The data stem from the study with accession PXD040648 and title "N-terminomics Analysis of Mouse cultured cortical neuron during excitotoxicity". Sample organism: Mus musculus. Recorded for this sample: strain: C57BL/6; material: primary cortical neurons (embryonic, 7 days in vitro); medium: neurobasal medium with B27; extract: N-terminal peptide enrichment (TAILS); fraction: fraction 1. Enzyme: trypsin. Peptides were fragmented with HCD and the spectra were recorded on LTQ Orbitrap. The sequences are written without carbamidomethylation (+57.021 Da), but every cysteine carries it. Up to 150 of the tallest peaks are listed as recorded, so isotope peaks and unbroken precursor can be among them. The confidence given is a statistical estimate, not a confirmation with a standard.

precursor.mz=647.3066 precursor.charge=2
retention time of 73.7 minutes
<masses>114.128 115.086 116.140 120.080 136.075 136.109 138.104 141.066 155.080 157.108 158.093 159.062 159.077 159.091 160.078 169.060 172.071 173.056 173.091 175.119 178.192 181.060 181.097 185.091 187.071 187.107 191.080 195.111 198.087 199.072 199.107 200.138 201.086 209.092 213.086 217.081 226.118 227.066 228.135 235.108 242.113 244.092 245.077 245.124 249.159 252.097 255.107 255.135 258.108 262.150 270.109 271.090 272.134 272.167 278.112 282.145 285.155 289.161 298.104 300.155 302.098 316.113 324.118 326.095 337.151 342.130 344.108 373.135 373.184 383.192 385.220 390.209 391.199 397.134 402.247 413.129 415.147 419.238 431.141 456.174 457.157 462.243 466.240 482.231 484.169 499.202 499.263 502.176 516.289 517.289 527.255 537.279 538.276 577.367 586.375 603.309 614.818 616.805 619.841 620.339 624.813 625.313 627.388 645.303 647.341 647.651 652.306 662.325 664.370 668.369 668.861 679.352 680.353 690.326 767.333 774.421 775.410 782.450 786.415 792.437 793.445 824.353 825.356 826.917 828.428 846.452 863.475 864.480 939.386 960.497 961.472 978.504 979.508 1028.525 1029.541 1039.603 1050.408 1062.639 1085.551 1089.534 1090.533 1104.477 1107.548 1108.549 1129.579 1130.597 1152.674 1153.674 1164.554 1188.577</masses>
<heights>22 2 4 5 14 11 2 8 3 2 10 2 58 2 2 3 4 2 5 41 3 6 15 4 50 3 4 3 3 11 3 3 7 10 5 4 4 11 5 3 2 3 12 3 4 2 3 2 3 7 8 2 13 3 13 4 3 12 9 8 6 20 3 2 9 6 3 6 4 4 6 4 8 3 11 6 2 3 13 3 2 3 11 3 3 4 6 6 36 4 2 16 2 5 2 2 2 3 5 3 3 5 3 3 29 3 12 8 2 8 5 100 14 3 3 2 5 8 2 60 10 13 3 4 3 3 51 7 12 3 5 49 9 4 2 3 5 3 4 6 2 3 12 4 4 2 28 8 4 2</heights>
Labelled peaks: 679.352 [y5], 792.437 [y6], 159.077 [a2], 863.475 [y7], 187.071 [b2], 978.504 [y8], 175.119 [y1], 516.289 [y4], 316.113 [b3], 680.353 [y5+i], 136.075 [imm. Y], 431.141 [b4], 278.112 [int. YN], 272.134 [y2-NH3], 1107.548 [y9], 245.077 [int. ED], 289.161 [y2], 227.066 [int. ED-H2O], 402.247 [y3], 793.445 [y6+i], 158.093 [y1-NH3], 979.508 [y8+i], 298.104 [b3-H2O], 391.199 [int. LYN], 662.325 [y5-NH3], 300.155 [int. DAL], 864.480 [y7+i], 201.086 [int. AE], 502.176 [b5], 1089.534 [y9-H2O], 413.129 [b4-H2O], 385.220 [y3-NH3], 499.263 [y4-NH3], 961.472 [y8-NH3], 228.135 [int. NL], 173.091 [int. AE-CO], 775.410 [y6-NH3], 517.289 [y4+i], 1108.549 [y9+i], 217.081 [int. ED-CO], 846.452 [y7-NH3], 960.497 [y8-H2O], 200.138 [int. NL-CO], 484.169 [b5-H2O], 169.060 [b2-H2O], 160.078 [a2+i], 1090.533 [y9-H2O+i], 157.108 [y1-H2O]
Proposed sequence: DAEDALYNLNR, probability 0.99
Modified residues: none; Molecular formula: C54H84N16O21; Monoisotopic mass: 1292.5997 Da; Precursor mass error: -0.8 ppm; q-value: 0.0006; Protein's organism: Mus musculus; Measured neutral mass: 1292.599 Da; Residues whose order the peaks leave open: D1-A2